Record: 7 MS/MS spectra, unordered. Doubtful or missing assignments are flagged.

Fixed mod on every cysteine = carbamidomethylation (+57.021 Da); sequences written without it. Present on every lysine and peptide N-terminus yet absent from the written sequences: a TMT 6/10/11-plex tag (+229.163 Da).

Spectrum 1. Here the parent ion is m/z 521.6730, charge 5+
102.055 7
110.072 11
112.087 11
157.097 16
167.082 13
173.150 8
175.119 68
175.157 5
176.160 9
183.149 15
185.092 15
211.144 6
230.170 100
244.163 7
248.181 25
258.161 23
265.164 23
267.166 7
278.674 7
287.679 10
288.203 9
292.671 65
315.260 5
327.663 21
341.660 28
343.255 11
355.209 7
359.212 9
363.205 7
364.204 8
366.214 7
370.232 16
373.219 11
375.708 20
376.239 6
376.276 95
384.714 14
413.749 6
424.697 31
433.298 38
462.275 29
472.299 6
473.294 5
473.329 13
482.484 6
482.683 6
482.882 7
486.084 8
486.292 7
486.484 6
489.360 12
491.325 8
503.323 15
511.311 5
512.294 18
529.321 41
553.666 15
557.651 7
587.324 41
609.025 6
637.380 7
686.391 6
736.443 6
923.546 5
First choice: no peptide assigned

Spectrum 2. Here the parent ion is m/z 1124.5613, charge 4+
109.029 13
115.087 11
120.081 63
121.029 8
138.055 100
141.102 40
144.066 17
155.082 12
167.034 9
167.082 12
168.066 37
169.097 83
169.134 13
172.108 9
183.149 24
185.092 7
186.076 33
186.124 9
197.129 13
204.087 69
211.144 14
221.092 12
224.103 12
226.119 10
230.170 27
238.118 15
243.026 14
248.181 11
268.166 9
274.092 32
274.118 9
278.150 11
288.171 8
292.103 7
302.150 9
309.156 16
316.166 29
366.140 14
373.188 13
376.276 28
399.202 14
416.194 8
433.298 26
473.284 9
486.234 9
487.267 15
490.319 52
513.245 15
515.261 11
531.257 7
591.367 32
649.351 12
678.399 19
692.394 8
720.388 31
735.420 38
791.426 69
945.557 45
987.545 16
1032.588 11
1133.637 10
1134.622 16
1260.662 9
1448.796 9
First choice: no peptide assigned

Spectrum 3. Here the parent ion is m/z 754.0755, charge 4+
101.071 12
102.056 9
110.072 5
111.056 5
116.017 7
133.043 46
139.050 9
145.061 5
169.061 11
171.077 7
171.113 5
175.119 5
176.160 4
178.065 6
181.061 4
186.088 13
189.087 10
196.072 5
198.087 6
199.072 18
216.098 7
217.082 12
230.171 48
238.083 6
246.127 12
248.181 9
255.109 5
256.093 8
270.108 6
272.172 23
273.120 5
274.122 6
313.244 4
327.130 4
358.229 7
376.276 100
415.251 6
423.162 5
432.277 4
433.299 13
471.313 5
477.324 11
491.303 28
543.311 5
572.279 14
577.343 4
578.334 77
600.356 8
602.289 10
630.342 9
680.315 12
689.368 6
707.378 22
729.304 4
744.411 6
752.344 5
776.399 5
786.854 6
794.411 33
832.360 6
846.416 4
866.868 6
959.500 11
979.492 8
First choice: ERDSELS[Phospho]DTDSGCCLGQSESDK (fairly confident, 85%); ERDS[Phospho]ELSDTDSGCCLGQSESDK (doubtful, 5%)
The doubt is over which residue is modified.
Annotated peaks for the first candidate: 101.071: immonium Q; 102.056: immonium E; 133.043: immonium C(cam); 145.061: internal-SG; 171.113: internal-LG; 186.088: internal-GQ; 189.087: internal-SE-CO; 198.087: internal-QS-H2O; 199.072: internal-SE-H2O; 216.098: internal-QS; 217.082: internal-SE; 230.171: cleaved tag; 246.127: internal-CL-CO; 255.109: internal-GQS-H2O; 273.120: internal-GQS; 274.122: internal-CL; 376.276: y1+; 491.303: y2+; 572.279: b8-H3PO4++; 578.334: y3+; 630.342: b3+; 680.315: b10-H3PO4++; 689.368: y4-H2O+; 707.378: y4+; 729.304: b10++; 752.344: b12-H3PO4++; 776.399: y5-H2O+; 794.411: y5+; 832.360: b13-H3PO4++; 846.416: b5+; 959.500: b6+; 979.492: y7+

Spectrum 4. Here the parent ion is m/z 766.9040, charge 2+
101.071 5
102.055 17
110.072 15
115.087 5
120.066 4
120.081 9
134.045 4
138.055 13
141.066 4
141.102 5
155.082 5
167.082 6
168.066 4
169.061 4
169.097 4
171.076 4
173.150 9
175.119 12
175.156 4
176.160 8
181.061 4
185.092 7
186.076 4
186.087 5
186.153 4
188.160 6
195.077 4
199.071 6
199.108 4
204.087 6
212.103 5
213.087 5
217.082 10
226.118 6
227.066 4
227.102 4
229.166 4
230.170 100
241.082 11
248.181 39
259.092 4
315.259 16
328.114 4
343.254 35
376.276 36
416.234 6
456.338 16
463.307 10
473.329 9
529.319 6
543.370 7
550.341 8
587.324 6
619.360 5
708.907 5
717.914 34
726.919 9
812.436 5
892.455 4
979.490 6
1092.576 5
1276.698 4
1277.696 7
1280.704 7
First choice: LLSGSES[Phospho]SSK (leaning, 75%); LLSGS[Phospho]ESSSK (doubtful, 20%)
The doubt is over which residue is modified.
Annotated peaks for the first candidate: 102.055: immonium E; 230.170: cleaved tag; 315.259: a1+; 343.254: b1+; 376.276: y1+; 456.338: b2+; 463.307: y2+; 543.370: b3+; 550.341: y3+; 619.360: y4-H3PO4+; 717.914: parent-H3PO4++; 892.455: y7-H3PO4+; 979.490: y8-H3PO4+; 1092.576: y9-H3PO4+

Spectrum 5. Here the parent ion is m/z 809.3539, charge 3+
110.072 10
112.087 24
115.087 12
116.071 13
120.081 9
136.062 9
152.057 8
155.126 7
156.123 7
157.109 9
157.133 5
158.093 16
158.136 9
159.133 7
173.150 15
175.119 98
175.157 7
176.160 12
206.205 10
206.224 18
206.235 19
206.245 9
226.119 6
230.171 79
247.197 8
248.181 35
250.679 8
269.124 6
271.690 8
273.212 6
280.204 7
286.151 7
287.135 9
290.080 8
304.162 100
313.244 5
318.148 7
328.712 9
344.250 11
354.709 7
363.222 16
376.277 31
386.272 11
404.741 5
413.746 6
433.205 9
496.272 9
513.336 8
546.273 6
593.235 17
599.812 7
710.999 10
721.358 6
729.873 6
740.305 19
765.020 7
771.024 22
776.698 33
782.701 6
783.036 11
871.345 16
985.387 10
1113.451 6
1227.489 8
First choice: RRNS[Phospho]TSSTNQNMFCEER (fairly confident, 90%); RRNST[Phospho]SSTNQNMFCEER (doubtful, 5%)
The doubt is over which residue is modified.
Annotated peaks for the first candidate: 112.087: immonium R-NH3; 120.081: immonium F; 157.109: y1-H2O+; 158.093: y1-NH3+; 175.119: y1+; 230.171: cleaved tag; 271.690: b2++; 286.151: y2-H2O+; 287.135: y2-NH3+; 290.080: internal-CE; 304.162: y2+; 328.712: b3++; 363.222: b4-H3PO4++; 386.272: b1+; 413.746: b5-H3PO4++; 433.205: y3+; 593.235: y4+; 740.305: y5+; 776.698: parent-H3PO4+++; 871.345: y6+; 985.387: y7+; 1113.451: y8+; 1227.489: y9+

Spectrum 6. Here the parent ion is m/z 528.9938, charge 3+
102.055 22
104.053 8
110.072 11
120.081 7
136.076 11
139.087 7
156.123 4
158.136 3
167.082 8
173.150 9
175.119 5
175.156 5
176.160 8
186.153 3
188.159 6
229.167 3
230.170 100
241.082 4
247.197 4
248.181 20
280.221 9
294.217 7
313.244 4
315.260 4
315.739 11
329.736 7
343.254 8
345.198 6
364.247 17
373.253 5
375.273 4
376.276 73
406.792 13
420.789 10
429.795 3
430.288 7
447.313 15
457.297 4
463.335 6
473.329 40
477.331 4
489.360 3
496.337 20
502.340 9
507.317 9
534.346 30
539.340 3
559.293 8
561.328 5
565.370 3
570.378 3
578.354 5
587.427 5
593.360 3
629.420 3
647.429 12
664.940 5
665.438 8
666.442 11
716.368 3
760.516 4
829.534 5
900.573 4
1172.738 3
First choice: KAS[Phospho]LLSAK (confident, 99%)
Annotated peaks: 230.170: cleaved tag; 294.217: b1++; 329.736: b2++; 364.247: b3-H3PO4++; 376.276: y1+; 420.789: b4-H3PO4++; 430.288: y2-NH3+; 447.313: y2+; 477.331: b5-H3PO4++; 496.337: parent-H3PO4+++; 534.346: y3+; 561.328: b6-NH3++; 587.427: b1+; 629.420: y4-H2O+; 647.429: y4+; 760.516: y5+; 829.534: y6-H3PO4+; 900.573: y7-H3PO4+

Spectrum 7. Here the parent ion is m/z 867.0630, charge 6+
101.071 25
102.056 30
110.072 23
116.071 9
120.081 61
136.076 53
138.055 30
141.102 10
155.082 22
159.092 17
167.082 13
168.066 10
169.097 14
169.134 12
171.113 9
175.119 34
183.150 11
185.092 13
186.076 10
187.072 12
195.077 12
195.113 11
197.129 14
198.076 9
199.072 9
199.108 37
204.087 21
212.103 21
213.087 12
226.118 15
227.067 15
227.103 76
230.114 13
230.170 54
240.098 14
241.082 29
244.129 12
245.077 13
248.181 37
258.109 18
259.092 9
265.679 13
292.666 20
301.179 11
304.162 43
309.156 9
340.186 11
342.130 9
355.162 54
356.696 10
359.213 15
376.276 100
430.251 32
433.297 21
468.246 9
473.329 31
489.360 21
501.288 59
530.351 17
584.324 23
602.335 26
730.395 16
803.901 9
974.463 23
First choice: unassigned

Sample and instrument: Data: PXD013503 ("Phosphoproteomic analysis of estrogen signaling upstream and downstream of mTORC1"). Material from Homo sapiens was analysed. Cells digested with trypsin, TMT-labelled, phosphopeptide-enriched and fractionated; LC-MS/MS on a Q Exactive. Instrument of acquisition: Q Exactive.